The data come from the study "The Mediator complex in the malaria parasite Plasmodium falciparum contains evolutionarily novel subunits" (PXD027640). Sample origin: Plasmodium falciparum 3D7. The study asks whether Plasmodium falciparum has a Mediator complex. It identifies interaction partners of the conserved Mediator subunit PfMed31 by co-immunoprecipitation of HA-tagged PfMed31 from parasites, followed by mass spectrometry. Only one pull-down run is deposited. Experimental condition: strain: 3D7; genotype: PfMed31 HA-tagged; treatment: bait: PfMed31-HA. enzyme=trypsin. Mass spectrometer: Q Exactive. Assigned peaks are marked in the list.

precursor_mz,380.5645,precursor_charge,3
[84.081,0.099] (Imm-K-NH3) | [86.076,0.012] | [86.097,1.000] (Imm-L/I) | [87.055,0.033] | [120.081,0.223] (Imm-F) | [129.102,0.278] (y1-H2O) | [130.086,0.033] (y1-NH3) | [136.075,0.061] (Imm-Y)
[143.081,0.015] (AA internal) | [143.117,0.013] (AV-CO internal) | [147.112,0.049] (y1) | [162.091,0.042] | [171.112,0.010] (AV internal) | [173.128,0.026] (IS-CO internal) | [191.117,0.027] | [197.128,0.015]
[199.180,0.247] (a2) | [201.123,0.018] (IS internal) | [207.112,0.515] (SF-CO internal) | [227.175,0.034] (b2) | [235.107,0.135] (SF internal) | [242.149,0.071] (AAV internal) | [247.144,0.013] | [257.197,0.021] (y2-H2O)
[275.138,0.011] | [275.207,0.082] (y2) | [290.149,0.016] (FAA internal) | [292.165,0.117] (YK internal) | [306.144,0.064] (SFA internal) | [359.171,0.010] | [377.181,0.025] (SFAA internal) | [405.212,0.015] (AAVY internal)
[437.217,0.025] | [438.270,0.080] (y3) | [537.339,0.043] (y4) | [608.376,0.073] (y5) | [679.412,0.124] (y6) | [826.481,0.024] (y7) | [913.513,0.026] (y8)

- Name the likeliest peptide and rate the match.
  LISFAAVYKK
Probability correct: 99%

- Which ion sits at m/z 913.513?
  m/z 913.513 is assigned as y8, that is, the last 8 residues (SFAAVYKK), charge 1+.

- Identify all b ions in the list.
  b2.

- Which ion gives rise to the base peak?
  m/z 86.097: Imm-L/I, the immonium ion of leucine or isoleucine.